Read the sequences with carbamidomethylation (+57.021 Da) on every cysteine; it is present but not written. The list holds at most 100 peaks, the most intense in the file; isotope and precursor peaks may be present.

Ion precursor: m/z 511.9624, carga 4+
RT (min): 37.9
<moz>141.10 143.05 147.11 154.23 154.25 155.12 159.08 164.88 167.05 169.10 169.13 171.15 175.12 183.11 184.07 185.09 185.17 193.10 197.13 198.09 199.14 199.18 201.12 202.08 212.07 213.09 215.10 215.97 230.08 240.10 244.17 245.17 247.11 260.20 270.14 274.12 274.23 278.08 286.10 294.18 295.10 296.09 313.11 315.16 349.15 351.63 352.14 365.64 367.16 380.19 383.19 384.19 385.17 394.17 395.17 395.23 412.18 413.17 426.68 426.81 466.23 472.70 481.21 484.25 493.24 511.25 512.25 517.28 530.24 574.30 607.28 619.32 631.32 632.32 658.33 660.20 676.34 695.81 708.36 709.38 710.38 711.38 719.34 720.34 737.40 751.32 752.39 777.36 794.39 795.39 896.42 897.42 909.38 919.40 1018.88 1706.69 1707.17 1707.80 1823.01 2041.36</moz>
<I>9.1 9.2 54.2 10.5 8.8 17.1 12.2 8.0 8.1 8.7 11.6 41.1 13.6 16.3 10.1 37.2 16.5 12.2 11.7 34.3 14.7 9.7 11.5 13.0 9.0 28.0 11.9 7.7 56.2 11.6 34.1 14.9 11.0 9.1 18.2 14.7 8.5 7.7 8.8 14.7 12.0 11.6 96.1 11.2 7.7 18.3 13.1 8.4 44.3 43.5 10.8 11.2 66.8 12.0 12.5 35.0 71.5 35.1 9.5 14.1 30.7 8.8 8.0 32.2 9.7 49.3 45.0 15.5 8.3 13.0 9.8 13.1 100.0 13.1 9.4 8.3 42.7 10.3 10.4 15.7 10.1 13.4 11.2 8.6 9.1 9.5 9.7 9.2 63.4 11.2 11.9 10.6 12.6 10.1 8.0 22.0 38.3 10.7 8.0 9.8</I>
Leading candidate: GTPDGYCHM(ox)NGYGSHTFK
Match confidence: 0.90
Mods: oxidation on M9
Formula: C87H121N25O29S2
Calculated mass: 2043.8203 Da
Error: +0.1 ppm
Explained intensity: 10%
Bonds covered: 7 of 17
Protein match: Catalase (Cat, P17336)
Location: 202-219
Protein's organism: Drosophila melanogaster
Neutral mass: 2043.820 Da
Residues whose order the peaks leave open: G1-T2, P3-N10, G11-Y12, S14-H15
Peak assignments: 147.11 is y1; 676.34 is y6; 395.23 is y3; 294.18 is y2; 619.32 is y5; 159.08 is b2; 896.42 is y8; 897.42 is y8 iso1; 658.33 is y6-H2O

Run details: Source species: Drosophila melanogaster. Recorded for this sample: material: flight muscle. The proteins underwent trypsin digestion. Precursors were fragmented using HCD; instrument: Q Exactive HF.